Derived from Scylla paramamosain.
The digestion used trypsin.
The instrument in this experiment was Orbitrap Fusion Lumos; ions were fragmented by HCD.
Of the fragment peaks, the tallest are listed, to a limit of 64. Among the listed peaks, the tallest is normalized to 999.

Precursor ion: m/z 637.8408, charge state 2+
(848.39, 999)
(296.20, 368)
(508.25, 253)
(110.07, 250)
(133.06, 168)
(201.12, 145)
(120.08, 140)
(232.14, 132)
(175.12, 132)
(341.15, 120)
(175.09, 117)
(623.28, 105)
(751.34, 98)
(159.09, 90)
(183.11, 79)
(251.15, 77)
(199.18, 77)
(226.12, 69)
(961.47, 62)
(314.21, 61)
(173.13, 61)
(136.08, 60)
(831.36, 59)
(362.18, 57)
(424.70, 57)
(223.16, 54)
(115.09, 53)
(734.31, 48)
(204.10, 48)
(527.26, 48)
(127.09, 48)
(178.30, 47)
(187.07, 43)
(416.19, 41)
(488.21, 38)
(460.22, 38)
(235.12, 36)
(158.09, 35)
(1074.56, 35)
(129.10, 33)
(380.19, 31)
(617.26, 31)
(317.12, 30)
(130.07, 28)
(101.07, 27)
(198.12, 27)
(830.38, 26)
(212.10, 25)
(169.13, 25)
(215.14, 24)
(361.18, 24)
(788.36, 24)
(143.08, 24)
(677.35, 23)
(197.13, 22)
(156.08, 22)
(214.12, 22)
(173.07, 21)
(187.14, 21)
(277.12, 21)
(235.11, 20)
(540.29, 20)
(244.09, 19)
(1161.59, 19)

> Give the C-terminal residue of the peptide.
Arginine, i.e. R.

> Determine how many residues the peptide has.
11 amino acid residues.

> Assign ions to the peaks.
y1 at 175.12; y2 at 232.14; y3 at 361.18; y4 at 508.25; y5 at 623.28; y6 at 751.34; y7 at 848.39; y7++ at 424.70; y8 at 961.47; y9 at 1074.56; y10 at 1161.59; b2 at 201.12; b3 at 314.21; y1-NH3 at 158.09; y6-NH3 at 734.31; y7-H2O at 830.38; y7-NH3 at 831.36; b2-H2O at 183.11; b3-H2O at 296.20; a2 at 173.13; int EG at 187.07; int PQ-CO at 198.12; int PQ at 226.12; int QD at 244.09; int FE at 277.12; int PQD at 341.15; int PQDF at 488.21; int PQDFE at 617.26; imm Q at 101.07; imm F at 120.08

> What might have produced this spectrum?
LSLIPQDFEGR
Match probability: 99%
Competing matches: none in contention

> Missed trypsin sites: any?
Zero.